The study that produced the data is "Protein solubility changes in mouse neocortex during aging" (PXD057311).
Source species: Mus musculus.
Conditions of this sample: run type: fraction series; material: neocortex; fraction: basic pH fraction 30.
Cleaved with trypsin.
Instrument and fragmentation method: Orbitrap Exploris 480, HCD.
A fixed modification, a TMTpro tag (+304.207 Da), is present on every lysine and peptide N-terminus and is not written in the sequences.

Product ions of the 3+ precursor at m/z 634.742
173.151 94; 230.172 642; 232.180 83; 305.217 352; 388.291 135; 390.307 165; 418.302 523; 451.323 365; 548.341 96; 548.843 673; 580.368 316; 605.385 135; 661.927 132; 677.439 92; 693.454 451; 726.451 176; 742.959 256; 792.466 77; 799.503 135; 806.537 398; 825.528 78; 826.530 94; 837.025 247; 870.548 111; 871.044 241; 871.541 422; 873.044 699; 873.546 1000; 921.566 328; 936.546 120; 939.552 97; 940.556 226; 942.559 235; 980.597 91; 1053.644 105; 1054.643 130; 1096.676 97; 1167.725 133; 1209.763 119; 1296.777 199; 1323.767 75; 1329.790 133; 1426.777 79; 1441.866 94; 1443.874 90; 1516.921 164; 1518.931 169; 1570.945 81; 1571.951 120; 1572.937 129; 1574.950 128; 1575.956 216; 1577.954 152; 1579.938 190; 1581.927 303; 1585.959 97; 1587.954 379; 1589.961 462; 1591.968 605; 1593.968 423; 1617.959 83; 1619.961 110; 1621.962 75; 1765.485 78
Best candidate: IMKDILEK
Confidence: firm
Formula: C68[13C]21H155N13[15N]6O22S
Calculated monoisotopic mass: 1901.1841 Da
Order not shown by the fragments: none
What each peak is: 548.843 b4++, 418.302 b1, 693.454 y3, 806.537 y4, 451.323 y1, 305.217 intact tag, 921.566 y5, 580.368 y2, 742.959 y7++, 726.451 b7++, 390.307 a1, 605.385 b5++, 661.927 b6++, 1209.763 b5, 1096.676 b4, 677.439 y6++, 792.466 int MKDI